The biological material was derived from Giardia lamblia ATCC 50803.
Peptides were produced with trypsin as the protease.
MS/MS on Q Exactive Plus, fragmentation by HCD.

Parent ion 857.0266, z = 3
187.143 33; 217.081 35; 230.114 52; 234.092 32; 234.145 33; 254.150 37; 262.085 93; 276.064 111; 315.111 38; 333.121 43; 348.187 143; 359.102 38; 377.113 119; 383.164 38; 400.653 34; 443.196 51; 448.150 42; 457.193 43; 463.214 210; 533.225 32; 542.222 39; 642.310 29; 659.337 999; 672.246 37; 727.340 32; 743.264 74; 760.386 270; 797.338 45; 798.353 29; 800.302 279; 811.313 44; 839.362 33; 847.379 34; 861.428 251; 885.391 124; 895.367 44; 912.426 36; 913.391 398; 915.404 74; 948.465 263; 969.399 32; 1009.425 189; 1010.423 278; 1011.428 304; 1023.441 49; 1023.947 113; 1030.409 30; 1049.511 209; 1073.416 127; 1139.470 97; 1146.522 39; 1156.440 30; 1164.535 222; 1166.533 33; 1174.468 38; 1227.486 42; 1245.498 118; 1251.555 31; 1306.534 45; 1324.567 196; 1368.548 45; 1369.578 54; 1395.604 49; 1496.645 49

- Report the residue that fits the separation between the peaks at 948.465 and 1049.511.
  The residue mass of threonine (T) is 101.048, which matches the gap of 101.046.

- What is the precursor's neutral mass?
  Using (m/z − 1.00728) × 3, the mass is 2568.058 Da.

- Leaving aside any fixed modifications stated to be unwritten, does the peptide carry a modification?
  Yes. To report: carbamidomethylation on C5, carbamidomethylation on C10 and carbamidomethylation on C13.

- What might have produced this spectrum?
  1) GSHTC(+57.02)EAGIC(+57.02)TAC(+57.02)DTSTTPVDNSK [almost certain, 99%]

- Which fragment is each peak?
  217.081 [int(DT)], 234.092 [int(TC(+57.02)-CO)], 234.145 [y2], 262.085 [int(TC(+57.02))], 276.064 [int(C(+57.02)D)], 315.111 [int(C(+57.02)TA-H2O)], 333.121 [int(C(+57.02)TA)], 348.187 [y3], 359.102 [int(C(+57.02)DT-H2O)], 377.113 [int(C(+57.02)DT)], 383.164 [b4], 400.653 [b8²⁺], 448.150 [int(TAC(+57.02)D)], 457.193 [b9²⁺], 463.214 [y4], 642.310 [y6-NH3], 659.337 [y6], 672.246 [b6], 743.264 [b7], 760.386 [y7], 800.302 [b8], 811.313 [b15²⁺], 861.428 [y8], 885.391 [y16²⁺], 895.367 [b9-H2O], 913.391 [b9], 948.465 [y9], 1049.511 [y10], 1073.416 [b10], 1146.522 [y11-H2O], 1156.440 [b11-H2O], 1164.535 [y11], 1174.468 [b11], 1227.486 [b12-H2O], 1245.498 [b12], 1306.534 [y12-H2O], 1324.567 [y12], 1395.604 [y13], 1496.645 [y14]

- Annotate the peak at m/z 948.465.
  It is y9 at m/z 948.465: the last 9 residues (STTPVDNSK), charge 1+.

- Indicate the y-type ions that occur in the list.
  y2, y3, y4, y6, y7, y8, y9, y10, y11, y12, y13, y14 and y16.

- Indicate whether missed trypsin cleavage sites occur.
  Count: 0.

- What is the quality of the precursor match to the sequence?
  Error +2.1 ppm vs. calculated m/z 857.0248.